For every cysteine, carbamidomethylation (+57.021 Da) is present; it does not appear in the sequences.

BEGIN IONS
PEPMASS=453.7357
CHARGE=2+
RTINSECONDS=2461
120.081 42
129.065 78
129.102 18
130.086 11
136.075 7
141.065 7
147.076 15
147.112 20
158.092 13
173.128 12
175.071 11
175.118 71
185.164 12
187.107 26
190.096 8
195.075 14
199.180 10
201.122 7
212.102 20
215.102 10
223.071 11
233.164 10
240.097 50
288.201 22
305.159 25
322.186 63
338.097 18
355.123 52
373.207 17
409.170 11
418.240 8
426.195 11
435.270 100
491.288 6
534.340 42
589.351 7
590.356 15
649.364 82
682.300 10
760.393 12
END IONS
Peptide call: EQDVLFR
ID confidence: firm, 99%
Other contenders: none
Formula: C40H63N11O13
Theoretical neutral mass: 905.4607 Da
Precursor mass error: -4.2 ppm
Matched intensity: 61%
Cleavages seen: 5 of 6
Source protein: Protein Jade-1 (Jade1, Q6ZPI0)
Location: 482-488
Organism: Mus musculus
Order not shown by the fragments: E1-Q2
Marked peaks:
175.12: y1
322.19: y2
435.27: y3
534.34: y4
649.36: y5
158.09: y1-17
305.16: y2-17
418.24: y3-17
760.39: y6-17
240.10: b2-18
355.12: b3-18
187.11: int DV-28
215.10: int DV
120.08: F immonium

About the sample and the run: Sample: Mus musculus. Sample details: material: male germ cells; fraction: fraction 1. Digestion protease: trypsin. Instrument = Q Exactive HF; fragmentation = HCD.